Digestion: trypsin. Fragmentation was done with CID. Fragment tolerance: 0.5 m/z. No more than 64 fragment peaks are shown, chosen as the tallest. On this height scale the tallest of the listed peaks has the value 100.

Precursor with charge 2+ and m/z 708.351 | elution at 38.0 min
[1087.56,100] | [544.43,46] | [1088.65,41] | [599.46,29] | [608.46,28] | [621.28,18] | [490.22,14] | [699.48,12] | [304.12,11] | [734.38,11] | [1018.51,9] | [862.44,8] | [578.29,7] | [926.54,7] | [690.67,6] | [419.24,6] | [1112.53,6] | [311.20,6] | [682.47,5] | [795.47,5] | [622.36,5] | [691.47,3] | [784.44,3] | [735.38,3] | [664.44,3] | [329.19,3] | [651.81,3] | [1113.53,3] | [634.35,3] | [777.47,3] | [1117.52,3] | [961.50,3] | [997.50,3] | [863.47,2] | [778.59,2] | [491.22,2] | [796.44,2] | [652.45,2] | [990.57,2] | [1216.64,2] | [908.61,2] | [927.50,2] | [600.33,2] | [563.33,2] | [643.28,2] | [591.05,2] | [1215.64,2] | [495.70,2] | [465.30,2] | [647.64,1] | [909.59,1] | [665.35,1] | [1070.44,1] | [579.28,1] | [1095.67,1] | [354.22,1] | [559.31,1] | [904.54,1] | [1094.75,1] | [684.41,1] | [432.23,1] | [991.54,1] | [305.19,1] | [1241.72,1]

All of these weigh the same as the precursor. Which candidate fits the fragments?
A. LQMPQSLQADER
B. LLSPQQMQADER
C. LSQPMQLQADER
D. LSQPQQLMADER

The answer is D, LSQPQQLMADER.

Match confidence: high
Peaks accounted for: 304.12 -> y2; 311.20 -> b3-H2O; 329.19 -> b3; 419.24 -> y3; 490.22 -> y4; 491.22 -> y4 iso1; 544.43 -> y9^2+; 599.46 -> y10-H2O^2+; 608.46 -> y10^2+; 621.28 -> y5; 622.36 -> y5 iso1; 651.81 -> y11^2+; 664.44 -> b6-H2O; 682.47 -> b6; 699.48 -> precursor-H2O^2+; 734.38 -> y6; 735.38 -> y6 iso1; 777.47 -> b7-H2O; 795.47 -> b7; 796.44 -> b7 iso1; 862.44 -> y7; 863.47 -> y7 iso1; 926.54 -> b8; 927.50 -> b8 iso1; 990.57 -> y8; 991.54 -> y8 iso1; 997.50 -> b9; 1087.56 -> y9; 1088.65 -> y9 iso1; 1112.53 -> b10; 1113.53 -> b10 iso1